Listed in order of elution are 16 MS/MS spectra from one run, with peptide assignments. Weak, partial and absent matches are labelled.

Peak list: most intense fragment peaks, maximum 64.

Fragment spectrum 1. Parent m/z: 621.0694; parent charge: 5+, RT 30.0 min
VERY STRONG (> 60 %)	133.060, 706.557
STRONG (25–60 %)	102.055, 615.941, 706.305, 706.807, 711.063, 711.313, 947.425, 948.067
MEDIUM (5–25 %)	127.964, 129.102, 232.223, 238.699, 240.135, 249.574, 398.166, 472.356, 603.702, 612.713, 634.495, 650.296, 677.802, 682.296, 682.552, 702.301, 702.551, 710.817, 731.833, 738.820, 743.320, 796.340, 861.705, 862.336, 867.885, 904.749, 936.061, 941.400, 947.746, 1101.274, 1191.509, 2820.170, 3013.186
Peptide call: unknown
Precursor neutral mass: 3100.311 Da

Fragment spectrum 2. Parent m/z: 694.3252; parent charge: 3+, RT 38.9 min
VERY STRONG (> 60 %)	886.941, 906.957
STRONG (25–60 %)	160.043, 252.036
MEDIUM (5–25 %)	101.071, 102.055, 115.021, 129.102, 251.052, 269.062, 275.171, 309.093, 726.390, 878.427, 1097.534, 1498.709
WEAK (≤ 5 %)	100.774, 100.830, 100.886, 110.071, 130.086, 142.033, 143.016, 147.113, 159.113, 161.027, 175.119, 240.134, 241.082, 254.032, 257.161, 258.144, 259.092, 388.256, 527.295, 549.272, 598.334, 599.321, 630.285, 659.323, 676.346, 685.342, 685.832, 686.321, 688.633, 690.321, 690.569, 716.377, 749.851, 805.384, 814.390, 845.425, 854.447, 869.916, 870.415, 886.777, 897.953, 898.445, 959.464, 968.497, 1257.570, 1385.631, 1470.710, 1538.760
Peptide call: THDTSVFDM(ox)LIEAMEVAR
Confidence: low
Alternatives: M(ox)EESYEKSSKGLEIFC(cam)K [very low]
Precursor neutral mass: 2079.954 Da
Peak assignments (best match):
ion	m/z
imm(E)	102.055
imm(H)	110.071
y6	676.346
y6-NH3	659.323
y1	175.119
y7	805.384

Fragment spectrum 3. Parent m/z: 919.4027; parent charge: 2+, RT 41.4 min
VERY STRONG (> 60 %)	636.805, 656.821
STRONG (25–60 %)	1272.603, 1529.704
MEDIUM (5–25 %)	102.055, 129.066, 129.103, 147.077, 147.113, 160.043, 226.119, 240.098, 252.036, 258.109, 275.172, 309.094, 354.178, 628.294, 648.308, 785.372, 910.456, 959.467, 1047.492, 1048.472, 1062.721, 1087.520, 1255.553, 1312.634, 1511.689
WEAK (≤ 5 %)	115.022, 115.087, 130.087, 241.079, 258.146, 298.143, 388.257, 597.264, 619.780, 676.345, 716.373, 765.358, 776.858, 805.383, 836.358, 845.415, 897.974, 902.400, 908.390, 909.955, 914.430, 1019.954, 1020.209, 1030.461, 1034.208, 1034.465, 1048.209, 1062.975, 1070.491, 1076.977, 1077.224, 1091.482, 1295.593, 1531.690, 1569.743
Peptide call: none found
Precursor neutral mass: 1836.791 Da

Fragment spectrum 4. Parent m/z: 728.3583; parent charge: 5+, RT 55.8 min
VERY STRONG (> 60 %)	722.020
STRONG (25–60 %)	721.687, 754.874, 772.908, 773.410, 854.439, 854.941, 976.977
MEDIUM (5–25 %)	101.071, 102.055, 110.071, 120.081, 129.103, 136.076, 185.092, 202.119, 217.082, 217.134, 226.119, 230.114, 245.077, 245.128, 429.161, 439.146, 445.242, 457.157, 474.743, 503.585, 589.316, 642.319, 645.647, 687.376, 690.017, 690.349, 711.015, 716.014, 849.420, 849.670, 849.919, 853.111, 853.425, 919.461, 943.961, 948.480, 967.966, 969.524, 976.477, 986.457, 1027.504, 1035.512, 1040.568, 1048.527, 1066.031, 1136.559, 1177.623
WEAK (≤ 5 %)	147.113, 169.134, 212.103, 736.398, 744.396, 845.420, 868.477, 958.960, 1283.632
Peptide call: FPPQQQQTQPGKEHAM(ox)NPVPQFASPDYKPSNK
Confidence: low
Precursor neutral mass: 3636.755 Da
Peak assignments:
ion	m/z
y8	948.480
imm(F)	120.081
imm(Q)	101.071
a2	217.134
y1-H2O	129.103
y8++	474.743
y9	1035.512
imm(Y)	136.076
y4	445.242
imm(H)	110.071
b2	245.128
imm(E)	102.055
y1	147.113
y6	736.398
Probable second peptide in the scan: QTDEYGNPVHATSVTYVATK/3 at m/z 727.69, with b2 230.114, y8 868.477, y9 969.524, y10 1040.568, y11 1177.623

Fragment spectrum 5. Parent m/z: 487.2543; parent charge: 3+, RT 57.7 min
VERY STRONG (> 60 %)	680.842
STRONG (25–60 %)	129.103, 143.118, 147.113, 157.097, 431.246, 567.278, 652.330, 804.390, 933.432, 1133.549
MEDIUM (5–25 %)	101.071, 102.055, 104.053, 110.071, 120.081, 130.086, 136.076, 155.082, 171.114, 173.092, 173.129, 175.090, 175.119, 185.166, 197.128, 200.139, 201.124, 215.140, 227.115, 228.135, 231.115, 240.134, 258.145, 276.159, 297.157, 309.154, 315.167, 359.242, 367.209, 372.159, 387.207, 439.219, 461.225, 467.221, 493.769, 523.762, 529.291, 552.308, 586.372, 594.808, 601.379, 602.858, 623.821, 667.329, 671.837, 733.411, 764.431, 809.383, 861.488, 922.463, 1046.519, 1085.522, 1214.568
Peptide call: VGGLQDLIEC(cam)VEK
Confidence: fairly high
Modifications: carbamidomethylation on C10 | Precursor neutral mass: 1458.741 Da
Peak assignments:
ion	m/z
y12++	680.842
a2	129.103
y9++	567.278
y1	147.113
y9	1133.549
b2	157.097
y11++	652.330
imm(E)	102.055
y1-NH3	130.086
y2-H2O	258.145
y2	276.159
GGL internal	228.135
imm(Q)	101.071
b10	1085.522
y12-H2O++	671.837
y10++	623.821

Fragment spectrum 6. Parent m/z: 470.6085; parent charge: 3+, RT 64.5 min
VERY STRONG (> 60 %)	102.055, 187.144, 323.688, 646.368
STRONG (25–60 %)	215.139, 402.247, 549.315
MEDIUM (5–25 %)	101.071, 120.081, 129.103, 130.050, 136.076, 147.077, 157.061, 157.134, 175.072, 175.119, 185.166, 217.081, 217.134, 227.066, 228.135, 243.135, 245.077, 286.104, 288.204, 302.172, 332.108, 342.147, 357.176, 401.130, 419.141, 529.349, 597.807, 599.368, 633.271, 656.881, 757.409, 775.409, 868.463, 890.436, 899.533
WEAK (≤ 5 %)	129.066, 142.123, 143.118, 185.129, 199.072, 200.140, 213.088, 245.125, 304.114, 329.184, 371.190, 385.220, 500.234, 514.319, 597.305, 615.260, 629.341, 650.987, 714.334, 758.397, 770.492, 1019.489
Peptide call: unidentified
Precursor neutral mass: 1408.804 Da
Seems to contain ions of: TISSEDEPFNLR/3 at m/z 469.90, with y1 175.119, b2 215.139, y2 288.204, b3 302.172, y3 402.247, y4 549.315, b6 633.271, y5 646.368, y6 775.409, y7 890.436

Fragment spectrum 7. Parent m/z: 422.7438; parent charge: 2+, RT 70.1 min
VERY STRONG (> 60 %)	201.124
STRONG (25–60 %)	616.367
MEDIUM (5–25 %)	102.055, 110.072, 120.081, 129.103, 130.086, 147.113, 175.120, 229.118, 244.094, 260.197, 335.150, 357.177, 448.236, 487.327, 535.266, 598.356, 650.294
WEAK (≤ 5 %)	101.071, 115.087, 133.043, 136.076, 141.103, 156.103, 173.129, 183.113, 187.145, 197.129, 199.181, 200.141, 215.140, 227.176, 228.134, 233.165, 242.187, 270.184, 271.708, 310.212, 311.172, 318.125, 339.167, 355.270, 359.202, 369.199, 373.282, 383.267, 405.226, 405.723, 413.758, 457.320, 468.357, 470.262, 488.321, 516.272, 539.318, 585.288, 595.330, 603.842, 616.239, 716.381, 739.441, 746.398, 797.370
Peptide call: not identified
Precursor neutral mass: 843.473 Da

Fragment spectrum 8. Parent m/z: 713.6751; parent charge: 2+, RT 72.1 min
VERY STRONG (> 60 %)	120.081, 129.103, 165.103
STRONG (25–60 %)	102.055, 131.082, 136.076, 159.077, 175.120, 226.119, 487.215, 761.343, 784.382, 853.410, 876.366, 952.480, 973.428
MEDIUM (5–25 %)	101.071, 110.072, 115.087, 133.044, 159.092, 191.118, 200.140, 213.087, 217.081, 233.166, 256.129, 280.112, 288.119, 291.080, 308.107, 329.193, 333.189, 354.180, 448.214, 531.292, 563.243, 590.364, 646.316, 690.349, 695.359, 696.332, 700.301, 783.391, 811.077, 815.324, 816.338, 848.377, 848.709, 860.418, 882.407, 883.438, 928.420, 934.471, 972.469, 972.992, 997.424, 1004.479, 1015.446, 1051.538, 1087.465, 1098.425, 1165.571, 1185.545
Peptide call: unknown
Precursor neutral mass: 1425.336 Da

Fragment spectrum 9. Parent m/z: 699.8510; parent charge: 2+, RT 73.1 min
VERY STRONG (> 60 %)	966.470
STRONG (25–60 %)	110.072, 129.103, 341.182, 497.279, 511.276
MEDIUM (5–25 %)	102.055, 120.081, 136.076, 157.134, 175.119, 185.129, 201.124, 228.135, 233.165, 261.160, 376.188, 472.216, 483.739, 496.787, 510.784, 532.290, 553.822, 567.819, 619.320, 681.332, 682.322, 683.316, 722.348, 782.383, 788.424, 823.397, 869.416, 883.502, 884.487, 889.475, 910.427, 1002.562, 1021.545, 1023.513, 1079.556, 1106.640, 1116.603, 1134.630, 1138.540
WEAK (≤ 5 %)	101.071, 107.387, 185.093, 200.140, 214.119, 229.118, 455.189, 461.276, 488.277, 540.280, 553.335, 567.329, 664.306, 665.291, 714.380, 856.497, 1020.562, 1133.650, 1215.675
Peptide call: unidentified
Precursor neutral mass: 1397.687 Da

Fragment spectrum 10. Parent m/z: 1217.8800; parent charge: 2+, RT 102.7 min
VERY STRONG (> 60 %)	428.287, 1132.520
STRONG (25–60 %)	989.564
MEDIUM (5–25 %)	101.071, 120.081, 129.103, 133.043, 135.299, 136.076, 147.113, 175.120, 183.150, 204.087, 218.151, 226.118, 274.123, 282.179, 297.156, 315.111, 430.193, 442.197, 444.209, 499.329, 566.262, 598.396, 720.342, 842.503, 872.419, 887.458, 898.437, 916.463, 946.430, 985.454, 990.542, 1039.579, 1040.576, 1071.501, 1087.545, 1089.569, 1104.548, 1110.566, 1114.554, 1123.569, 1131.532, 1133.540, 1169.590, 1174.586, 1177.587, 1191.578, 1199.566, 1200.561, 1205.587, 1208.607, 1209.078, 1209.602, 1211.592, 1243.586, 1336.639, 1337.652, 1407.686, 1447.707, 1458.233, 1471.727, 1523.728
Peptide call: no reliable match
Precursor neutral mass: 2433.745 Da

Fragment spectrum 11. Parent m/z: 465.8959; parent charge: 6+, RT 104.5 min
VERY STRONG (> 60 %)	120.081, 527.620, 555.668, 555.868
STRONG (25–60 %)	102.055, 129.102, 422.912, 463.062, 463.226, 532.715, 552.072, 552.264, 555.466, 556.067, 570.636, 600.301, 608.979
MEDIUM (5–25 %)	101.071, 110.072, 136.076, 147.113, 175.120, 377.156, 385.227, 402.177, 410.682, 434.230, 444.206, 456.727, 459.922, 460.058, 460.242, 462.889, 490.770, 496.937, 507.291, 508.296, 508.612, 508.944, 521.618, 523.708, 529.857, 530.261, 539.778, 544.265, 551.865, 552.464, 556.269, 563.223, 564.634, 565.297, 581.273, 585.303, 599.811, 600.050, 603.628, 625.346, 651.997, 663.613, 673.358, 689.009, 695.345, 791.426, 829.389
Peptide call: unknown
Precursor neutral mass: 2789.332 Da

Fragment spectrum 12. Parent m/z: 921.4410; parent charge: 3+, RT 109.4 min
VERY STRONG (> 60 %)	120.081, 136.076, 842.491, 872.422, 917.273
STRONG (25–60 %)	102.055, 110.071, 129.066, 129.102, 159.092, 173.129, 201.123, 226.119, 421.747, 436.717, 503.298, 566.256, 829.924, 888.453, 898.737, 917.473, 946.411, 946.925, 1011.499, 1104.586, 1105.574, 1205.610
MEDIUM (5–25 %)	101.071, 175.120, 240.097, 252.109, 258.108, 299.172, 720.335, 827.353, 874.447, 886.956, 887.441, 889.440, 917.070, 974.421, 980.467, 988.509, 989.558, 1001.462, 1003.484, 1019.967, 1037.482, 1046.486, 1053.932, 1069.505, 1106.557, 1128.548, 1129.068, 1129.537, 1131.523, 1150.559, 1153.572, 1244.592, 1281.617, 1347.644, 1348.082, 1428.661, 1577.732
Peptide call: none found
Precursor neutral mass: 2761.301 Da

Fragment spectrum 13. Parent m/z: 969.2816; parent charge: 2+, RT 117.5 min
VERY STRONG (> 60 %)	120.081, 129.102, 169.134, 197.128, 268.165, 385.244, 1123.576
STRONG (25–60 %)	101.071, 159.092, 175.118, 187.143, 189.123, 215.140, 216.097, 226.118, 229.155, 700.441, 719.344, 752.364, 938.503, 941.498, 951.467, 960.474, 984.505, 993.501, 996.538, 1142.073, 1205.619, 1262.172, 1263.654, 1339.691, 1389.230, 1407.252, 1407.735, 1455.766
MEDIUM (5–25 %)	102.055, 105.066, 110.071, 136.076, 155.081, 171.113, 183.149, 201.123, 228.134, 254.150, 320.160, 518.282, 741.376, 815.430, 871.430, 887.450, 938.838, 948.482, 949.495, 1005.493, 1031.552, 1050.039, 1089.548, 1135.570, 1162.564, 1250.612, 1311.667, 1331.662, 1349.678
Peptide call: unidentified
Precursor neutral mass: 1936.549 Da

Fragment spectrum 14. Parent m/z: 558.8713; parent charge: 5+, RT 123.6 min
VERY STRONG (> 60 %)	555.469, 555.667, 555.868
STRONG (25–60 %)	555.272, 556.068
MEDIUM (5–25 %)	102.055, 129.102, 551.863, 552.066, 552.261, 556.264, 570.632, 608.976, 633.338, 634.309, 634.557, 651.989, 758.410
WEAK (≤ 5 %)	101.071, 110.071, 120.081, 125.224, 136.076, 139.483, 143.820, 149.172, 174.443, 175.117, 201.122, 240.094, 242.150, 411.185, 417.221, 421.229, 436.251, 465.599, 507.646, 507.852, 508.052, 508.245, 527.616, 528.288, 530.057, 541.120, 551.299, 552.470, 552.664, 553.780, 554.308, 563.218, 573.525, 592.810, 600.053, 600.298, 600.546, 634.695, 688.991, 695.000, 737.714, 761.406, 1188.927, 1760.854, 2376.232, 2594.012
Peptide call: none found
Precursor neutral mass: 2789.320 Da

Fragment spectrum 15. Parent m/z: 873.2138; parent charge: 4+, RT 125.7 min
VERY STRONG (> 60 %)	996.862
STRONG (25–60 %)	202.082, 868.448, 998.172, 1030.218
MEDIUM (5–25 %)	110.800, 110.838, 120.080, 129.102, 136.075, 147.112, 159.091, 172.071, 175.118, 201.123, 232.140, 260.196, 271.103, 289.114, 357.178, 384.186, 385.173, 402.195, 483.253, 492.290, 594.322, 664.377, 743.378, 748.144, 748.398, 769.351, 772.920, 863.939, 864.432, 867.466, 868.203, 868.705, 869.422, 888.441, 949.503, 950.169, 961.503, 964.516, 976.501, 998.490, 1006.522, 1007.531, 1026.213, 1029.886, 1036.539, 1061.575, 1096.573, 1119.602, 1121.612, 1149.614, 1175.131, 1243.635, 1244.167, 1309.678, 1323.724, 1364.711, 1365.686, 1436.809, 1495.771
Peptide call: no confident match
Precursor neutral mass: 3488.826 Da

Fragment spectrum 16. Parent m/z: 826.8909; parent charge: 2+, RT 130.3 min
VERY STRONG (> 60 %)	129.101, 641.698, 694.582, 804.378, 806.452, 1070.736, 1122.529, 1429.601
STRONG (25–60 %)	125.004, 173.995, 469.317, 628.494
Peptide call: VTNSEATTNSTTSPSR
Confidence: low
Precursor neutral mass: 1651.767 Da
Peak assignments:
ion	m/z
y11	1122.529
b8	804.378

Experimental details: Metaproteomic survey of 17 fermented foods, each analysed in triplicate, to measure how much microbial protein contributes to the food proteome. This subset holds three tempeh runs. Sample conditions: material: tempeh; extract: SDS lysate, S-Trap tryptic peptides. Digestion enzyme: trypsin. For these measurements the instrument was Orbitrap Exploris 480 and fragmentation was done by HCD.